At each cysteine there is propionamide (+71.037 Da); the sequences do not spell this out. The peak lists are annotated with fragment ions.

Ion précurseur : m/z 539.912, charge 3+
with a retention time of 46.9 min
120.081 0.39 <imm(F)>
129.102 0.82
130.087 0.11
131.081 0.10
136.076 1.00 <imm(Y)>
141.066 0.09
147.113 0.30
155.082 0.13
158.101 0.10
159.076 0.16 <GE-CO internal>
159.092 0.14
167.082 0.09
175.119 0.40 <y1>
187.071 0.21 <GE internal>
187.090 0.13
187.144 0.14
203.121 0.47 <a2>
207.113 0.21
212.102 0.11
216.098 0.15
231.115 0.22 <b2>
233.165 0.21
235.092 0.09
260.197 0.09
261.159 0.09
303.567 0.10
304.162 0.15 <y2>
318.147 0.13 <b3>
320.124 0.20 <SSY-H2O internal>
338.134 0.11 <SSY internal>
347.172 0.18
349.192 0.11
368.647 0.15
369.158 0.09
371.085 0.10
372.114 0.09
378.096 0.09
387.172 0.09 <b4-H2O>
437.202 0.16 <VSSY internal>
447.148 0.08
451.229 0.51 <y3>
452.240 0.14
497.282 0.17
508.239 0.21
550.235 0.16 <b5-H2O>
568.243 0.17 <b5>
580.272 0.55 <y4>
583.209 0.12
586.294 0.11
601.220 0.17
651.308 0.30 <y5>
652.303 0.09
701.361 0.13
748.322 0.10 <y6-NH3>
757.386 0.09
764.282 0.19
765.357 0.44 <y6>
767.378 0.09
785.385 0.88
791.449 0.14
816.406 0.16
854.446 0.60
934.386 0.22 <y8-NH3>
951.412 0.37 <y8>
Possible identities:
  MVSSYVGENAEFER: very high
Modified residues: none | Share of listed intensity explained: 47% | Protein match: Succinyl-CoA:3-ketoacid-coenzyme A transferase (OXCT1, A0A3Q1LIX4) | Species: Bos taurus | Order taken from the database: M1-V2, S4-Y5, G7-E8

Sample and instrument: This one is from Bos taurus. Recorded for this sample: strain: German Holstein; material: kidney cortex and medulla; medium: total mixed ration, 15% crude protein. Protease used: trypsin. Measured on Q Exactive HF.